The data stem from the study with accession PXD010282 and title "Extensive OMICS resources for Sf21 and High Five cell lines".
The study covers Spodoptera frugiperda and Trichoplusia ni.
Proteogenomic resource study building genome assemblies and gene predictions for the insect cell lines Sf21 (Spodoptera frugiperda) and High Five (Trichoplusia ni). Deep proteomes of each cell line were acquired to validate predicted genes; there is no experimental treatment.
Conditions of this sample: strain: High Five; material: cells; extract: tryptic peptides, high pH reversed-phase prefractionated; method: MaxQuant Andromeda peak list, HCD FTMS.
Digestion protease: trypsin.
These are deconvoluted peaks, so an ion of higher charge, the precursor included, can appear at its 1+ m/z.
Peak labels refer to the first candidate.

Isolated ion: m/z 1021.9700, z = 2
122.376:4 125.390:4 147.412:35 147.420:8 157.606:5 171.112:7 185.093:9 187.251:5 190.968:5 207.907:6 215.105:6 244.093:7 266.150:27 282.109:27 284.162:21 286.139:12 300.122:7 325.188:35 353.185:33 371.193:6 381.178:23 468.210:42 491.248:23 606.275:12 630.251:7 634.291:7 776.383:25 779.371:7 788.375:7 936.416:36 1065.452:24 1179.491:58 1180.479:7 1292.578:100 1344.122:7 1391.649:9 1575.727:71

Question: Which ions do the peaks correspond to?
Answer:
491.25 y4
606.28 y5 +D
776.38 y7 +GL
936.42 y8 +C[+57.0215]
1065.45 y9 +E
1179.49 y10 +N
1292.58 y11 +L
1391.65 y12 +V
1575.73 y14 +PS
788.38 y14 2+
353.19 b4
468.21 b5 +D
779.37 y14-H2O 2+
634.29 b7-H2O
325.19 a4
171.11 internal-AV
185.09 internal-PS
215.11 internal-VD
244.09 internal-NE
266.15 internal-PSV-H2O
282.11 internal-DPS-H2O
284.16 internal-PSV
286.14 internal-AVD
300.12 internal-DPS

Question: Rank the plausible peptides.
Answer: [-17.0265]-QAAVDPSVLNEC[+57.0215]GLDENTK
Estimated confidence: high, 99%
Also possible: n/a

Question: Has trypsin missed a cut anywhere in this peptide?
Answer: It has none.